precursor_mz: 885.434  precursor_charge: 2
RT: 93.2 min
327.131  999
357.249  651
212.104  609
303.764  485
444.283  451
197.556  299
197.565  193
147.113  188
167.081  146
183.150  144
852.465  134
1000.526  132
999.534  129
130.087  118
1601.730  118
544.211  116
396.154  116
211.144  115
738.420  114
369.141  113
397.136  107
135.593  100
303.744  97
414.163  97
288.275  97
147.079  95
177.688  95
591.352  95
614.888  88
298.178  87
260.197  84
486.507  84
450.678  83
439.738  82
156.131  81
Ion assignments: y1+ (147.11), y2+ (260.20), y3+ (357.25), y4+ (444.28), y5+ (591.35), y6+ (738.42), y7+ (852.47), y8+ (999.53), y1-NH3+ (130.09), int(SPL) (298.18), int(PND) (327.13), int(PNDS) (414.16)
Call: [Gln->pyro-Glu]-QVPNDSFFNFFSPLK - 0.99
Modifications: cyclisation to pyroglutamate on the N-terminus; Elemental formula: C86H116N18O23; Theoretical neutral mass: 1768.8461 Da; Explained intensity: 47%; Source protein: Nucleosome assembly protein 1 like 4 (NAP1L4, A0A3Q2HV51)

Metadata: Organism(s): Equus caballus. Sample details: material: dental pulp of cheek tooth; extract: guanidine hydrochloride extract. The peptides come from proteins digested with trypsin. Measurements were performed with Q Exactive HF as the instrument.